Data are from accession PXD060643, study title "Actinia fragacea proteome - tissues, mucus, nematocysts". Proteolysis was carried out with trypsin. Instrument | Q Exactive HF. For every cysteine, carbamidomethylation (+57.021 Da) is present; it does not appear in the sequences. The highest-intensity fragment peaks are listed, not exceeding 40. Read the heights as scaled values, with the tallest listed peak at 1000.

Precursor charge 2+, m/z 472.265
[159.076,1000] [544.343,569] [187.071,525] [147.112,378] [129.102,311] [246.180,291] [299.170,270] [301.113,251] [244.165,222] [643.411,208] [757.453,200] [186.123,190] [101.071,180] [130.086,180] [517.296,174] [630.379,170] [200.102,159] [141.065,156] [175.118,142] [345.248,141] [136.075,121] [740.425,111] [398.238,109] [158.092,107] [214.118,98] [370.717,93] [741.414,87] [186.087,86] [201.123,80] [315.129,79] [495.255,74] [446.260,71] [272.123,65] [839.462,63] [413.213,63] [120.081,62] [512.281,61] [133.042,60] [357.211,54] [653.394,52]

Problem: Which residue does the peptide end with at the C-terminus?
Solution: K (lysine).

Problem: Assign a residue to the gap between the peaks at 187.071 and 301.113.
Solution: Gap: 114.042 | Match: asparagine (N) | Residue mass: 114.043

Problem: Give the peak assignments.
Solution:
a2: 159.076
y5: 544.343
b2: 187.071
y1: 147.112
y1-H2O: 129.102
y2: 246.180
internal-VAQ: 299.170
b3: 301.113
y6: 643.411
y7: 757.453
internal-NV-CO: 186.123
immonium Q: 101.071
y1-NH3: 130.086
internal-AQ: 200.102
y3: 345.248
y7-NH3: 740.425
internal-VAQV: 398.238
internal-AN-CO: 158.092
internal-NV: 214.118
y7-NH3^2+: 370.717
internal-AN: 186.087
internal-NVAQ: 413.213

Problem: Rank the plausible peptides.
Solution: {"DANVAQVVK": 0.99}
Probably mixed in: DAQLAAEVK (2+, m/z 472.76): b3 315.129, y4 446.260, y5 517.296, y6 630.379